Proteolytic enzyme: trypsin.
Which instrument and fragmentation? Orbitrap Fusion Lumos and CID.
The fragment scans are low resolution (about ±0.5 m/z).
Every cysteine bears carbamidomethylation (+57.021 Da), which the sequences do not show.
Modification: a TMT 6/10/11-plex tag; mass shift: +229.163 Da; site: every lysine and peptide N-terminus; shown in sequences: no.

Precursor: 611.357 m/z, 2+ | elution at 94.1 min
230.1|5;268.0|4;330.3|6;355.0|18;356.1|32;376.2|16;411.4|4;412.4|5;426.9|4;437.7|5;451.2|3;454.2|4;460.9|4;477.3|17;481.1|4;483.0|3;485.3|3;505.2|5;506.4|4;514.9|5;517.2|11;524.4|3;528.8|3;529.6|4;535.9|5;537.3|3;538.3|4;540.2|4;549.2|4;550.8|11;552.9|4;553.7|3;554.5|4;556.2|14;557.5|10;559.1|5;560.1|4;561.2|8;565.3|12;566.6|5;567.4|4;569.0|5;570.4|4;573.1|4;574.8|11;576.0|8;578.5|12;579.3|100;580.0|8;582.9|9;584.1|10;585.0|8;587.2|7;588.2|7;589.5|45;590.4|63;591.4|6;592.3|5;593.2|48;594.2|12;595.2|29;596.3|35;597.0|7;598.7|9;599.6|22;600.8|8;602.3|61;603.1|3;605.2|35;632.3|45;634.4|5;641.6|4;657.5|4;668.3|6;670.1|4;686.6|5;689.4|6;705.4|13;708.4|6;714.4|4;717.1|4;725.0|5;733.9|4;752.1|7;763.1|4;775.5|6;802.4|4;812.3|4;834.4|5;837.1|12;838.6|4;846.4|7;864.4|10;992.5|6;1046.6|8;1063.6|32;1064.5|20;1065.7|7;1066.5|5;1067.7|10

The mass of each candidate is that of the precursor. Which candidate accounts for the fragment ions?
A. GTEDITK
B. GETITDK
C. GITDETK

Best fit: A

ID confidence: 95%
What each peak is: 376.2 y1; 477.3 y2; 517.2 b3; 590.4 y3; 591.4 y3 13C; 602.3 parent-H2O^2; 632.3 b4; 705.4 y4; 834.4 y5; 846.4 b6